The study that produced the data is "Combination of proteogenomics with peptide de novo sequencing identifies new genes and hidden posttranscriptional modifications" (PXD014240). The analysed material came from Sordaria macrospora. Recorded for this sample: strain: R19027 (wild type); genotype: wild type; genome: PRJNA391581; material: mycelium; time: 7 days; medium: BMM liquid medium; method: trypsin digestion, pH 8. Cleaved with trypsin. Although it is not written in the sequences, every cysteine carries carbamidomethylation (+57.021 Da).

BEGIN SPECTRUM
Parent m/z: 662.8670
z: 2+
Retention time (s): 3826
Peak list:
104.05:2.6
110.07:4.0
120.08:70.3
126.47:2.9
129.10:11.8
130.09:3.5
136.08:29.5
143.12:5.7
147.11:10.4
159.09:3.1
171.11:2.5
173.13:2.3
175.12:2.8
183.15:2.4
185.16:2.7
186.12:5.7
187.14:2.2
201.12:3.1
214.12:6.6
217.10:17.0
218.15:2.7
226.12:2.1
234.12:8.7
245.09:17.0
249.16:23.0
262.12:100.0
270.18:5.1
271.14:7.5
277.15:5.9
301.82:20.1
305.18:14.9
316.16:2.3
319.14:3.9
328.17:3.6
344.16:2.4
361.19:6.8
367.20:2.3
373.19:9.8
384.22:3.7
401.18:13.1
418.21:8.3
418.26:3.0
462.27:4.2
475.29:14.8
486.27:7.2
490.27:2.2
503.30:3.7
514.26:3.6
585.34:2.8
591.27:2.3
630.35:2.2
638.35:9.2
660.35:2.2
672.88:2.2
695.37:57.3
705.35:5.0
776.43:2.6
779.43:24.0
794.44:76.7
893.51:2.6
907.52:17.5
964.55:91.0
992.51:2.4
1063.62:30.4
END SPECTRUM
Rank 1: FNVGIVGYGLSAK
Match probability: 0.99
Competing matches: -
Calculated monoisotopic mass: 1323.7187 Da
Mass error: +0.6 ppm
Explained intensity: 78%
Bonds covered: 11 of 12
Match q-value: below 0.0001
Source protein: Oxidoreductase (SMACR_07984, A0A8S8ZMN3)
Residues: 7-19
Measured neutral mass: 1323.719 Da
Residues whose order the peaks leave open: F1-N2
Interpreted peaks:
b2 262.12
y10 964.55
y8 794.44
immonium F 120.08
y7 695.37
y11 1063.62
immonium Y 136.08
y9 907.52
b2-17 245.09
y3 305.18
y5 475.29
b4-17 401.18
y1-18 129.10
y1 147.11
y6 638.35
a2 234.12
b4 418.21
internal NVG 271.14
b3 361.19
internal NV 214.12
internal GI-28 143.12
internal NV-28 186.12
internal VGI 270.18
internal NVGI 384.22
b5-17 514.26
y1-17 130.09
y2-17 201.12
y4 418.26
y2 218.15
y8-18 776.43
internal GI 171.11
b3-17 344.16